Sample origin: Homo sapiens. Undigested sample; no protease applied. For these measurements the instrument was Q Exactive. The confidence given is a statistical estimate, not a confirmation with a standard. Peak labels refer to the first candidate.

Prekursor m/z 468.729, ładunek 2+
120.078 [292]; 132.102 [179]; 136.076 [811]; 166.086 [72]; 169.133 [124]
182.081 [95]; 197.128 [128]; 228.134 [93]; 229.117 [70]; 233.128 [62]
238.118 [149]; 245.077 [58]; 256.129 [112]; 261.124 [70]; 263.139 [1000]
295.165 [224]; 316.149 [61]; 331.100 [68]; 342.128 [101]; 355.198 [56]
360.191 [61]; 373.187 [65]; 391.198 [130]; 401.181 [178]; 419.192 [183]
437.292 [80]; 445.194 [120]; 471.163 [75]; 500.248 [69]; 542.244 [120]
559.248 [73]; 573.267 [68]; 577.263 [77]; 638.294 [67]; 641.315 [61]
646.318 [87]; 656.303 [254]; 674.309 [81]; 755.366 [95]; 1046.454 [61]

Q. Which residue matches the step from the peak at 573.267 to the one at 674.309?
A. Gap 101.042: threonine (T), residue mass 101.048.

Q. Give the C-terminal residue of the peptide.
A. Phenylalanine [F].

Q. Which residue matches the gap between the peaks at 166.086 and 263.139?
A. Difference 97.053, in line with proline (P) (residue mass 97.053).

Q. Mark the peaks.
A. 136.076 is immonium Y | 166.086 is y1 | 233.128 is a2 | 238.118 is internal PSA-H2O | 256.129 is internal PSA | 261.124 is b2 | 263.139 is y2 | 391.198 is a4 | 401.181 is b4-H2O | 419.192 is b4 | 500.248 is y5-H2O | 573.267 is b6 | 646.318 is a7 | 656.303 is b7-H2O | 674.309 is b7 | 755.366 is y8-H2O

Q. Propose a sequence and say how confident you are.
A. YPSAPGTPF, probability 0.99

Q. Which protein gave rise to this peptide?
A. Proline and serine-rich protein 1 (PROSER1, Q86XN7), residues 924 to 932.

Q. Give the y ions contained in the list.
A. y1 and y2.